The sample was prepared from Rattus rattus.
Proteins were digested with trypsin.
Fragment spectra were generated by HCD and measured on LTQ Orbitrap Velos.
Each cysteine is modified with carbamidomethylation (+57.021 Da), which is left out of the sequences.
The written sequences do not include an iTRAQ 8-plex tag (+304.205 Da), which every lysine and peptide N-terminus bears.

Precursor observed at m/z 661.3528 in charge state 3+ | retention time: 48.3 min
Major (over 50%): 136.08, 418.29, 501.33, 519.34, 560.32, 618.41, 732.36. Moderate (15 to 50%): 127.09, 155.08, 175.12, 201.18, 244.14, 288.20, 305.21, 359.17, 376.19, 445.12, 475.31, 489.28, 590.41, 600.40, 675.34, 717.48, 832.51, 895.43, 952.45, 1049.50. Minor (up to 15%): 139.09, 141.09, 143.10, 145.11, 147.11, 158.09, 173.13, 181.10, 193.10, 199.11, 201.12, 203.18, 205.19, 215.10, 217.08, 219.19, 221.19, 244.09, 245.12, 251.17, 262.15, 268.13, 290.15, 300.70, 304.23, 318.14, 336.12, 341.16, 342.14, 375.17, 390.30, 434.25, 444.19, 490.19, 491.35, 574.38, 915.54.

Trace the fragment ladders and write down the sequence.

With a charge of 3+, the precursor at m/z 661.3528 amounts to 1981.037 Da as a neutral molecule.

y ladder, starting at 19.018 for water plus a proton, read from the C-terminus:
y1 175.12: +156.10 = R
y2 262.15: +87.03 = S
y3 376.19: +114.04 = N
y4 489.28: +113.09 = L/I
y5 560.32: +71.04 = A
y6 675.34: +115.02 = D
y7 732.36: +57.02 = G
y8 895.43: +163.07 = Y
y9 952.45: +57.02 = G
y10 1049.50: +97.05 = P
Beyond the last y ion, up to the whole peptide (MH+): 932.54 = an unassigned stretch

b series read N-terminus first; origin at a proton (1.007):
b1 418.29: +417.28 = L/I with the terminal +304.21
b2 519.34: +101.05 = T
b3 618.41: +99.07 = V
b4 717.48: +99.07 = V
b5 832.51: +115.03 = D

Across the two ladders, b 832.51 to the complement of y 1049.50: 101.04 = T

Sequence matched: LTVVDTPGYGDAINSR (theoretical mass 1981.042 Da). Telling L from I takes more than these masses.

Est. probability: 99%
Peak identities:
- 175.12: y1+ +R
- 262.15: y2+ +S
- 376.19: y3+ +N
- 489.28: y4+ +I
- 560.32: y5+ +A
- 675.34: y6+ +D
- 732.36: y7+ +G
- 895.43: y8+ +Y
- 952.45: y9+ +G
- 1049.50: y10+ +P
- 418.29: b1+ +L
- 519.34: b2+ +T
- 618.41: b3+ +V
- 717.48: b4+ +V
- 832.51: b5+ +D
- 158.09: y1-NH3+
- 244.14: y2-H2O+
- 245.12: y2-NH3+
- 359.17: y3-NH3+
- 501.33: b2-H2O+
- 600.40: b3-H2O+
- 915.54: b6-H2O+
- 390.30: a1+
- 491.35: a2+
- 590.41: a3+
- 127.09: internal PG-CO
- 155.08: internal PG
- 173.13: internal TV-CO
- 181.10: internal TP-H2O
- 199.11: internal TP
- 201.12: internal TV
- 215.10: internal VD
- 217.08: internal DT
- 244.09: internal GDA
- 318.14: internal PGY
- 336.12: internal YGD
- 375.17: internal PGYG
- 490.19: internal PGYGD
- 136.08: immonium Y
- 305.21: tag ion